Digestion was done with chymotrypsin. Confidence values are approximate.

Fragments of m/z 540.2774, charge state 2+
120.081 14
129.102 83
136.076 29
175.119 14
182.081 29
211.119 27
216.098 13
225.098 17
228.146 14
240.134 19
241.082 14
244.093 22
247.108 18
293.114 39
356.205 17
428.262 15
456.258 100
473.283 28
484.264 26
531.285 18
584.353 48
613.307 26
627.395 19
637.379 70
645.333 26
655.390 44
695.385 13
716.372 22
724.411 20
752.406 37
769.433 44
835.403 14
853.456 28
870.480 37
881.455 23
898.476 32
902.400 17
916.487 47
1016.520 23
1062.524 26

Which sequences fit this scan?
ARVEKANEY
Match probability: 0.99

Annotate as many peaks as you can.
136.076 [Y immonium]; 182.081 [y1]; 211.119 [b2-17]; 216.098 [internal NE-28]; 228.146 [b2]; 244.093 [internal NE]; 293.114 [y2-18]; 428.262 [a4]; 456.258 [b4]; 584.353 [b5]; 627.395 [a6]; 637.379 [b6-18]; 655.390 [b6]; 752.406 [b7-17]; 769.433 [b7]; 870.480 [a8]; 881.455 [b8-17]; 898.476 [b8]